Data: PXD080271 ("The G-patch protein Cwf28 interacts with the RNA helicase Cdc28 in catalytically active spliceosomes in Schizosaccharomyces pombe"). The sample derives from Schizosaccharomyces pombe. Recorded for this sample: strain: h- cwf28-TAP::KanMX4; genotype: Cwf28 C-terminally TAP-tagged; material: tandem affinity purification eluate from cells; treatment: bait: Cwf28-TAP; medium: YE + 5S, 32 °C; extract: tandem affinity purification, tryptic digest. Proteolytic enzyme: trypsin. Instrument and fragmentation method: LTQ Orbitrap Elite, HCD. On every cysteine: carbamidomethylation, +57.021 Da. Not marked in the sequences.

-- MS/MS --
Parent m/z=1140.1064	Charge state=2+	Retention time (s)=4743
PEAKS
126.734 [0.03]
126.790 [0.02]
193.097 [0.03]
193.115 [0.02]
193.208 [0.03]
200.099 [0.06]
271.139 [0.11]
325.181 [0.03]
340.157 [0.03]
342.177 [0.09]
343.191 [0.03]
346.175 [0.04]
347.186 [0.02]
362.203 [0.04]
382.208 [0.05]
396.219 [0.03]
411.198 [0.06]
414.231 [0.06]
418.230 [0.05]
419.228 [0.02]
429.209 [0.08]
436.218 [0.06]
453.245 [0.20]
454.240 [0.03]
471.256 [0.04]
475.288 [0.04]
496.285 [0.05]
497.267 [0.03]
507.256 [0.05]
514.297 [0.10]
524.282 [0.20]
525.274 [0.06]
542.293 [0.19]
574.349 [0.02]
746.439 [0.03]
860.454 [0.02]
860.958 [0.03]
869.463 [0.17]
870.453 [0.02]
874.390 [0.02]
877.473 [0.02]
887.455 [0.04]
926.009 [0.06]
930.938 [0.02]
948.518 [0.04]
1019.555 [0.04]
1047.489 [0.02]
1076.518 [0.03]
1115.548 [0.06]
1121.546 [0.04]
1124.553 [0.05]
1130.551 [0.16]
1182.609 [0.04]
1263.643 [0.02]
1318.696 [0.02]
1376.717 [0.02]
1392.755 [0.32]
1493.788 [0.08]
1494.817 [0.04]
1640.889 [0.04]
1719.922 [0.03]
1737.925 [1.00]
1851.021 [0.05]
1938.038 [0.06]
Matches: {"AQAASLPFTPIYAAMTAVINTK": "99%"}
Modifications: none
Intensity explained: 67%
Backbone bonds with an ion: 15 of 21
Protein: Pre-mRNA-splicing factor cwf22 (cwf22, Q9P6R9)
Neutral mass: 2278.198 Da
Order taken from the database: A1-A3, P10-I11, T16-A17, N20-K22
Fragment matches:
y3	362.203
y4	475.288
y5	574.349
y7	746.439
y8	877.473
y9	948.518
y10	1019.555
y11	1182.609
y13	1392.755
y14	1493.788
y15	1640.889
y16	1737.925
y16++	869.463
y17	1851.021
y17++	926.009
y18	1938.038
b3	271.139
b4	342.177
b5	429.209
b6	542.293
b9	887.455
y8-NH3	860.454
y16-H2O	1719.922
y16-NH3++	860.958
b5-H2O	411.198
b6-H2O	524.282
a6	514.297
int. PFT	346.175
int. IYAA	419.228